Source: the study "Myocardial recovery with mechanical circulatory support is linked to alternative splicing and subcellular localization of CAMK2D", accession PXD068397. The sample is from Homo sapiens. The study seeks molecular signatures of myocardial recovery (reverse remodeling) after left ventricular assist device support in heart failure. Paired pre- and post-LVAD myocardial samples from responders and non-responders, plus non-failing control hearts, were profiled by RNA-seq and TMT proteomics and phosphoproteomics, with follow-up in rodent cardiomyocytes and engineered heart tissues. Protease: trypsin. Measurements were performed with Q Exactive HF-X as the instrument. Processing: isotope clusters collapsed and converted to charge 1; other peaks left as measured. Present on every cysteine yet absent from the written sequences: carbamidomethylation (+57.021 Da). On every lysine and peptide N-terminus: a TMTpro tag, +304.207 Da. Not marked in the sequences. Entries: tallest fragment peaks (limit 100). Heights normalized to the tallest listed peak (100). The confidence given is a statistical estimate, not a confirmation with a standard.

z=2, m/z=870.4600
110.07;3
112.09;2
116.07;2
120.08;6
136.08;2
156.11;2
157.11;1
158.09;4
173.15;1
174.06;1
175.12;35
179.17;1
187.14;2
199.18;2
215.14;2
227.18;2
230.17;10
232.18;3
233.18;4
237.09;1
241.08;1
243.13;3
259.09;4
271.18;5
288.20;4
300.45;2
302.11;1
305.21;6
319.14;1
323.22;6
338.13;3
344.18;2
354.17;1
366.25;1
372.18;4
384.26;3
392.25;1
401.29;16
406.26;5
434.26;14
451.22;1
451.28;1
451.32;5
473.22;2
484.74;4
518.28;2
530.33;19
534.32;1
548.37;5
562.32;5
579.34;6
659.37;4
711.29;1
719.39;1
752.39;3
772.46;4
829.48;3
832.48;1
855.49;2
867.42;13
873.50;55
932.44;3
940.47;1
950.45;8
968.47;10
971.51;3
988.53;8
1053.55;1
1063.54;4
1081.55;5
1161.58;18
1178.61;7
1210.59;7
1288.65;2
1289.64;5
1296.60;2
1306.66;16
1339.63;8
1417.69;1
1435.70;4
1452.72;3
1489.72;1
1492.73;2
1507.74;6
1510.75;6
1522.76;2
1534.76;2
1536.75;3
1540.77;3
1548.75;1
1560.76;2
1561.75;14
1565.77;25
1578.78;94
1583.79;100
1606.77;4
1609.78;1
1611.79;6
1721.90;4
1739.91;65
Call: EQW[Trp->Kynurenin]DTIEELIR
Reliability: 90%
Modifications: oxidation to kynurenine on W3; Chemical formula: C70[13C]7H123N17[15N]2O26; Monoisotopic mass: 1738.9062 Da; Mass error: -0.4 ppm; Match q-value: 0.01; Protein: 2,4-dienoyl-CoA reductase [(3E)-enoyl-CoA-producing], mitochondrial (DECR1, Q16698); Location: 320-330; Species: Homo sapiens; Stretches of unproven order: none
Peak assignments: 1739.91 precursor, 873.50 y7, 175.12 y1, 530.33 y4, 1161.58 y9-NH3, 401.29 y3, 1306.66 y10, 434.26 b1, 867.42 b4, 968.47 b5, 950.45 b5-H2O, 1339.63 b8, 988.53 y8, 1178.61 y9, 1210.59 b7, 305.21 whole tag, 562.32 b2, 1081.55 b6, 1289.64 y10-NH3, 406.26 a1, 271.18 y2-NH3, 1063.54 b6-H2O, 659.37 y5, 772.46 y6, 158.09 y1-NH3, 288.20 y2, 372.18 int(IEE), 1435.70 b9-NH3, 971.51 y8-NH3, 752.39 b3, 1452.72 b9, 384.26 y3-NH3, 1288.65 y10-H2O, 855.49 y7-H2O, 112.09 imm(R-NH3), 473.22 int(TIEE), 344.18 int(TIE), 940.47 a5, 354.17 int(IEE-H2O), 157.11 y1-H2O, 1053.55 a6, 534.32 a2